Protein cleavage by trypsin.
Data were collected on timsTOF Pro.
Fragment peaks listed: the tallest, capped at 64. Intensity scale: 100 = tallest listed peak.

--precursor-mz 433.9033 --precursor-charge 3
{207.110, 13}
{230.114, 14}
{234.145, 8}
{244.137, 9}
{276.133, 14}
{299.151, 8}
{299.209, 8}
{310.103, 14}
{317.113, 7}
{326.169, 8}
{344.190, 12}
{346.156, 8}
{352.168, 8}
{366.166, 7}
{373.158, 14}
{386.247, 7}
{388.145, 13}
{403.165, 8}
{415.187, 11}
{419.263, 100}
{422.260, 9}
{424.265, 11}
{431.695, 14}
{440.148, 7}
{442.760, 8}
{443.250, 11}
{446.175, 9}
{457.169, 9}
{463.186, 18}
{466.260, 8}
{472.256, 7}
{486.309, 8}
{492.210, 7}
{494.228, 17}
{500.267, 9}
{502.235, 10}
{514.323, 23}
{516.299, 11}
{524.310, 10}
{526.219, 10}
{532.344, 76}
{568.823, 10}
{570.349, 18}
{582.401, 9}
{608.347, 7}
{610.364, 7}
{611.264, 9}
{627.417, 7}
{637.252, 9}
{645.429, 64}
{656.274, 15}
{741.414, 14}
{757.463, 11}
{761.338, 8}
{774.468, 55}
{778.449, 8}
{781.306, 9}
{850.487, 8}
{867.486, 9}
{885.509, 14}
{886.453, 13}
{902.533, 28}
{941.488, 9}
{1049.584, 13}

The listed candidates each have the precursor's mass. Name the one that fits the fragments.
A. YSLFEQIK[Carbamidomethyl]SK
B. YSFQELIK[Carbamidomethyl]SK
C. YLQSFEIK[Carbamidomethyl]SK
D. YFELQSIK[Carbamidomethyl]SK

B; YSFQELIK[Carbamidomethyl]SK. Totals of matched b and y ions: 5 for A, 8 for B, 4 for C and 4 for D.

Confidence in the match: 0.90
Interpreted peaks: 234.145: y2+, 276.133: int. FQ, 299.209: int. IK[Carbamidomethyl], 419.263: y3+, 442.760: y7-H2O++, 443.250: y7-NH3++, 492.210: int. SFQE, 516.299: y8-H2O++, 532.344: y4+, 568.823: y9++, 627.417: y5-H2O+, 637.252: b5-H2O+, 645.429: y5+, 774.468: y6+, 885.509: y7-NH3+, 902.533: y7+, 1049.584: y8+